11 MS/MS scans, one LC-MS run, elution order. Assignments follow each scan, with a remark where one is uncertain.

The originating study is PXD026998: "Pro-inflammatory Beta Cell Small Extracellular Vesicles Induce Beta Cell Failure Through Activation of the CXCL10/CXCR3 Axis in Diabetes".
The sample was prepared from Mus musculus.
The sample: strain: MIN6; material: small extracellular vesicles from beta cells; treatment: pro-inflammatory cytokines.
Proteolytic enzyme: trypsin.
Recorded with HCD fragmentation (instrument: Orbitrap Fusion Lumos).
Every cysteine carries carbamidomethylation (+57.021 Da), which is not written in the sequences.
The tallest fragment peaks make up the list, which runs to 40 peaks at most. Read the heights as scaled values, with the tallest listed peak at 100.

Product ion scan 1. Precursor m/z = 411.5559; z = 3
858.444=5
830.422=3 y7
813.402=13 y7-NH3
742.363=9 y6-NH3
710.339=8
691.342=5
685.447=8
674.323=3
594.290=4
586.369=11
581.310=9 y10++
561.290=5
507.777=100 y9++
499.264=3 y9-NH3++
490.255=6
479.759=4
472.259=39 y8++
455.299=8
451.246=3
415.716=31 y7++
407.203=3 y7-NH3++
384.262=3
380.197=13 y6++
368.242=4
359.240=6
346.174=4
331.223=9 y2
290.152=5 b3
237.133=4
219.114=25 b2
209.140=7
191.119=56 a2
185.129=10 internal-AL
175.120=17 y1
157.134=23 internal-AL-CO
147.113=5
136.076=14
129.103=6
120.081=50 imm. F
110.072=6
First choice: AFALAGNQERR
Certainty: confident
Other possibilities: none close
Molecular formula: C52H85N19O16 | Protein: Alpha-2-macroglobulin (A2M, Q7SIH1) | Taxon: Bos taurus

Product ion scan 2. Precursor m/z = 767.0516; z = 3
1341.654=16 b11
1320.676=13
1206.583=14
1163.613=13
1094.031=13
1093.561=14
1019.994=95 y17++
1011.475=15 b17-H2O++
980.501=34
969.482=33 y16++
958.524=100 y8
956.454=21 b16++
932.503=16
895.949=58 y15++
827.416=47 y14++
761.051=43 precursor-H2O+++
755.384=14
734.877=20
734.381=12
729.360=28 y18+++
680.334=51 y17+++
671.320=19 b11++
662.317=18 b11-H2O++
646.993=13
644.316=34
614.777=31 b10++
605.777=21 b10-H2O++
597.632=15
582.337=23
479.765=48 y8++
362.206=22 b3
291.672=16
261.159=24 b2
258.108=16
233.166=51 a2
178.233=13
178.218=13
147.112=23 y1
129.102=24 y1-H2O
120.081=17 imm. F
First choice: LFTFHADICTLPDTEKQIK plus a sodium ion in place of a proton (+21.982 Da), site not determined
Certainty: possible
Other possibilities: none close

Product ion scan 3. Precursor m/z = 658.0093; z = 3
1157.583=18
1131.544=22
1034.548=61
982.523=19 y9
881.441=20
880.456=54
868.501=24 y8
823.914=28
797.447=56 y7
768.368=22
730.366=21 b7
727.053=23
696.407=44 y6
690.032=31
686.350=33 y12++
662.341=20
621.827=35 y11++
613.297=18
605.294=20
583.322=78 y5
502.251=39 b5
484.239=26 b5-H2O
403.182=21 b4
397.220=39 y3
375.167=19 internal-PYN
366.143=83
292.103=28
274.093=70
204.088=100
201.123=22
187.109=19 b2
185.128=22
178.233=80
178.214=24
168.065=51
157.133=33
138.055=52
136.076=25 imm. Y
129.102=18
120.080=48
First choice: VSDTVVEPYNATLSVHQL
Certainty: confident
Other possibilities: none close
Molecular formula: C87H138N22O30

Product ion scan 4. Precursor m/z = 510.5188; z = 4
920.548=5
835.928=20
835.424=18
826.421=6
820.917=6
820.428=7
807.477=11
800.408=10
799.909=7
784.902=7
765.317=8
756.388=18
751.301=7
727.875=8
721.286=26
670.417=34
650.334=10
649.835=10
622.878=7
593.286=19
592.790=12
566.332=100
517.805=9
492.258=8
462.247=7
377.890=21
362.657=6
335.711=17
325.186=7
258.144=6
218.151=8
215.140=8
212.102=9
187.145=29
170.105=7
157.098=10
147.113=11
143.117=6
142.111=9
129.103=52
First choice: no peptide assigned

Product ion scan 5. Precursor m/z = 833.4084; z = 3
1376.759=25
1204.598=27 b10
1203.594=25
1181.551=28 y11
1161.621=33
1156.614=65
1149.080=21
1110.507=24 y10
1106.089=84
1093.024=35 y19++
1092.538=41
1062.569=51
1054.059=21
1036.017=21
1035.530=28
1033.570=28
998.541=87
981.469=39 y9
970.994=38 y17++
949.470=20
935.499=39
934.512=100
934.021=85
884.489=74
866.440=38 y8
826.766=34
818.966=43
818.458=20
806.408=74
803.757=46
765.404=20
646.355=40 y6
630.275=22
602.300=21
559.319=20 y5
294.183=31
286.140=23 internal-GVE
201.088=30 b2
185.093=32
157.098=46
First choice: AELN(deam)EFLTRELAEDGYSGVEVR
Certainty: possible
Other possibilities: AELNEFLTRELAEDGYSGVEVR picked at isotope +1 (possible)
Deamidation and a 13C precursor both add about 1 Da.
Protein: Small ribosomal subunit protein uS3 (Rps3, P62908) | Taxon: Mus musculus

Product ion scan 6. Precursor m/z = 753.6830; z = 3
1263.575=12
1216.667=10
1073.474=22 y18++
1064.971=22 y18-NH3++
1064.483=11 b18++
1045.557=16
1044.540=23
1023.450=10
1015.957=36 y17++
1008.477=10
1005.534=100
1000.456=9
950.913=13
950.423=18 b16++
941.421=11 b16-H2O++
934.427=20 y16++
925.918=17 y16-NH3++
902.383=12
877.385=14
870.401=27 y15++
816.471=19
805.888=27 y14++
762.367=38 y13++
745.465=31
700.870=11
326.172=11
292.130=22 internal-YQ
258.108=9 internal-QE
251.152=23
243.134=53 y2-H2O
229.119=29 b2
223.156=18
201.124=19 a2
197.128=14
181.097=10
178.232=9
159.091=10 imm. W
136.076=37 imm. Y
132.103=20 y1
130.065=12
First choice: LDYQESPPGKEISCWSVEL plus a sodium ion in place of a proton (+21.982 Da), site not determined
Certainty: possible
Other possibilities: none close

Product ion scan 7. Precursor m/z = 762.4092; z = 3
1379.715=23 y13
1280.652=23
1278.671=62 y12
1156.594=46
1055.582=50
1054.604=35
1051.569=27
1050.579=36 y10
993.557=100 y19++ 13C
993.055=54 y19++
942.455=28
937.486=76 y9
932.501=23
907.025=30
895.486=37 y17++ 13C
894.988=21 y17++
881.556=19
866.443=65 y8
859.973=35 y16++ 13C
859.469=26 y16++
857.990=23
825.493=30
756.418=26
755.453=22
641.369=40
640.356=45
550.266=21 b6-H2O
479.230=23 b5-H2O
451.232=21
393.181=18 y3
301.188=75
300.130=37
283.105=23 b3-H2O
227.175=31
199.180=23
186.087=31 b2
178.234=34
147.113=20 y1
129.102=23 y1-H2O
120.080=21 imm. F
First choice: QGN(deam)PVAPIKTPMIAGGLFVMDK
Certainty: possible
Other possibilities: Q(deam)GNPVAPIKTPMIAGGLFVMDK (unlikely); QGNPVAPIKTPMIAGGLFVMDK picked at isotope +1 (unlikely)
Deamidation and a 13C precursor both add about 1 Da.
Protein: Polypeptide N-acetylgalactosaminyltransferase 2 (Galnt2, Q6PB93) | Taxon: Mus musculus

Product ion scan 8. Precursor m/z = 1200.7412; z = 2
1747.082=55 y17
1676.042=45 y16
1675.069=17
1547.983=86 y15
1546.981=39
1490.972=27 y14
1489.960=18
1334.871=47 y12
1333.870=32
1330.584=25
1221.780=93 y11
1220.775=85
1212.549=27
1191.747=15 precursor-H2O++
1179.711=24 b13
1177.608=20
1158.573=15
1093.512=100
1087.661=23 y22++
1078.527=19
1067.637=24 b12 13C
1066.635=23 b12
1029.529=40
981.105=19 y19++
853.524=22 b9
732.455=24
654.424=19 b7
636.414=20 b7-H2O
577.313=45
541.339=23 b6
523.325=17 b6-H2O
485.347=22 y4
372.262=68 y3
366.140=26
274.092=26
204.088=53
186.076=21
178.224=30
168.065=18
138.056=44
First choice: LLGGVTIAQGGVLPN(deam)IQAVLLPKK
Certainty: possible
Other possibilities: LLGGVTIAQGGVLPNIQ(deam)AVLLPKK (unlikely); LLGGVTIAQ(deam)GGVLPNIQAVLLPKK (unlikely)
Localization is not certain.

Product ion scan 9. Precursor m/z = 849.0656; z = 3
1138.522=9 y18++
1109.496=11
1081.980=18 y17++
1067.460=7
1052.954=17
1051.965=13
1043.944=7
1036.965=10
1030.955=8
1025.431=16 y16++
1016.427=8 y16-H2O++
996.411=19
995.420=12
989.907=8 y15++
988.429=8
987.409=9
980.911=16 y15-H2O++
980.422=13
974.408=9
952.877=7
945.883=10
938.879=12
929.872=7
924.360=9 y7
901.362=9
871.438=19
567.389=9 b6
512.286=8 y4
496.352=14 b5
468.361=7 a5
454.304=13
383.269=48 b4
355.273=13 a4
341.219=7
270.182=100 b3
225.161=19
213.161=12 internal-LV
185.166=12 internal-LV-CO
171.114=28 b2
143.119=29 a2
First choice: GLVLIAFSQYLQQCPFDEHVK with an iron(III) ion in place of three protons (+52.911 Da); the site is not settled
Certainty: possible
Other possibilities: none close

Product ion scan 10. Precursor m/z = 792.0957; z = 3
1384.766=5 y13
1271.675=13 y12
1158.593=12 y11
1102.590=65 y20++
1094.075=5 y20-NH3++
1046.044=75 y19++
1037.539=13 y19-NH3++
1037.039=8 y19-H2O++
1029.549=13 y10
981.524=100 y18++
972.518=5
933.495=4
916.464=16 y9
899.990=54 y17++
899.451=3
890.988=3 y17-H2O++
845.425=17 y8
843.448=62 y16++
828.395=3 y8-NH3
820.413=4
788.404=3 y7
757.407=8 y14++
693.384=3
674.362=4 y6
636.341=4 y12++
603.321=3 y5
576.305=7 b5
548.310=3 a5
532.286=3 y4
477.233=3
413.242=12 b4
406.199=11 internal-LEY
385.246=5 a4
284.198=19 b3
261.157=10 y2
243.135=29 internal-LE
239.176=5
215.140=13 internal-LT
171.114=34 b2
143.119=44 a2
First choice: AVLEYLTAEILELAGNAARDNK
Certainty: confident
Other possibilities: none close
Molecular formula: C104H172N28O35

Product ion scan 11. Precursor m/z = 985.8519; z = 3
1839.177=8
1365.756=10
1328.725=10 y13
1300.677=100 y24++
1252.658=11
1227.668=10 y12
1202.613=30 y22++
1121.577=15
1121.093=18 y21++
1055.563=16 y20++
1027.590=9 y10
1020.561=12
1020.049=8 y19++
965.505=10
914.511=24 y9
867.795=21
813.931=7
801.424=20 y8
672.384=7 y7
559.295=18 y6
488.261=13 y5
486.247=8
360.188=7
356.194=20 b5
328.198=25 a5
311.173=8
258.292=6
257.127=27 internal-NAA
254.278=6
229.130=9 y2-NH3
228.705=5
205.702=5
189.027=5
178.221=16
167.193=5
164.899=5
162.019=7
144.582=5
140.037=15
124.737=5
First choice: VGAGAPVYMAAVLEYLTAEILELAGNAAR with a sodium ion in place of a proton (+21.982 Da) (unlocalised)
Certainty: possible
Other possibilities: none close